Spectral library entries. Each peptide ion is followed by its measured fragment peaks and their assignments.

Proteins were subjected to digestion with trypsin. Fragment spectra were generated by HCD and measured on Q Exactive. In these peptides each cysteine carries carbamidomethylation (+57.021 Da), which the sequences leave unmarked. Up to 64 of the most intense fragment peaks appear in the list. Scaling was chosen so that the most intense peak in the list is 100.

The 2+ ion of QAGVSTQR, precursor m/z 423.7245
60.045 = 8% immonium S
63.735 = 4%
63.738 = 24%
63.742 = 4%
63.744 = 4%
70.066 = 25%
72.081 = 51% immonium V
74.061 = 25% immonium T
84.045 = 14% immonium Q-17
84.081 = 58%
86.097 = 39%
89.071 = 21%
96.773 = 9%
101.071 = 21% a1
101.108 = 3%
102.055 = 4%
110.072 = 5%
116.070 = 4%
129.066 = 5%
129.102 = 100%
130.086 = 10%
141.102 = 4%
143.118 = 8%
147.113 = 23%
154.097 = 10%
155.081 = 14%
157.097 = 8%
159.076 = 8%
161.092 = 11%
169.097 = 3%
171.076 = 24%
172.107 = 16% a2
175.119 = 25% y1
177.087 = 45%
182.092 = 15% b2-18
183.076 = 23% b2-17
185.092 = 4%
185.165 = 20%
189.087 = 8%
197.128 = 4%
197.164 = 4%
200.103 = 27% b2
213.099 = 4%
218.149 = 11%
219.080 = 50%
247.074 = 23%
256.129 = 3%
311.170 = 18%
312.677 = 4%
334.107 = 4%
370.711 = 8%
379.199 = 9%
404.225 = 4% y3
406.203 = 9%
414.257 = 3%
414.719 = 72% precursor-18^2+
475.261 = 9%
491.257 = 56% y4
604.303 = 24%
617.256 = 4%
624.344 = 5%
646.340 = 22%
647.348 = 26% y6
717.387 = 16%
Est. probability: 0.95

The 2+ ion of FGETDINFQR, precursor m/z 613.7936
85.029 = 4%
86.097 = 35% immonium L/I
96.777 = 5%
99.272 = 1%
101.071 = 2% immonium Q
102.055 = 15% immonium E
120.081 = 100% immonium F
120.088 = 2%
129.102 = 4%
136.075 = 3%
143.118 = 4%
147.112 = 4%
158.092 = 1% y1-17
159.091 = 2%
175.119 = 17% y1
177.102 = 15% a2
179.048 = 1%
185.092 = 2%
187.071 = 13% internal GE
189.087 = 2% internal TD-28
201.123 = 3% internal DI-28
205.097 = 40% b2
213.087 = 5% internal ET-18
215.137 = 2%
217.081 = 4% internal TD
228.134 = 5% internal IN
229.118 = 2% internal DI
231.097 = 3% internal ET
244.164 = 4%
286.149 = 3% y2-17
288.118 = 3% internal GET
303.178 = 8% y2
306.144 = 4% a3
320.124 = 3%
321.128 = 3%
328.113 = 3%
334.139 = 15% b3
341.218 = 1%
413.202 = 3%
417.176 = 3% b4-18
435.185 = 4% b4
447.226 = 1% y7^2+
450.246 = 14% y3
518.264 = 3%
531.255 = 4% y9-18^2+
532.201 = 3% b5-18
547.261 = 2% y4-17
550.213 = 4% b5
564.288 = 36% y4
604.793 = 3% precursor-18^2+
617.334 = 2%
652.364 = 3%
677.372 = 29% y5
732.363 = 6%
740.317 = 3%
753.413 = 11%
792.398 = 29% y6
866.491 = 3%
893.446 = 38% y7
1004.480 = 3% y8-18
1022.487 = 11% y8
1061.490 = 4% y9-18
1079.507 = 24% y9
1082.573 = 9%
Est. probability: 0.99

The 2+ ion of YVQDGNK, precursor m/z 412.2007
60.045 = 1%
60.056 = 2%
63.692 = 2%
63.696 = 9%
70.066 = 14%
72.081 = 21% immonium V
74.061 = 9%
84.045 = 6% immonium Q-17
84.081 = 14% immonium K-17
86.097 = 6%
87.056 = 1% immonium N
96.774 = 5%
101.071 = 12% immonium Q
102.055 = 2%
110.072 = 5%
112.087 = 4%
115.087 = 2%
120.066 = 1%
120.081 = 1%
127.086 = 2%
129.102 = 35% y1-18
130.086 = 6% y1-17
133.043 = 1%
136.075 = 100% immonium Y
141.102 = 2%
143.118 = 2%
147.044 = 2%
147.113 = 14% y1
155.081 = 1%
166.113 = 4%
175.119 = 12%
186.125 = 1%
190.122 = 1%
195.088 = 3%
204.133 = 1%
209.091 = 1%
212.139 = 1%
226.119 = 4%
235.144 = 76% a2
249.072 = 4%
251.102 = 6%
252.137 = 2%
255.110 = 2%
255.144 = 12%
263.138 = 10% b2
272.133 = 2% y5-18^2+
279.096 = 6%
283.138 = 2%
288.201 = 2%
297.165 = 1%
302.151 = 4%
318.176 = 12% y3
330.668 = 1% y6^2+
360.177 = 2%
382.156 = 4%
395.158 = 3%
433.202 = 9% y4
434.211 = 1%
503.240 = 2%
526.227 = 2%
543.250 = 10% y5-18
544.236 = 24% y5-17
561.263 = 26% y5
660.330 = 9% y6
Est. probability: 0.98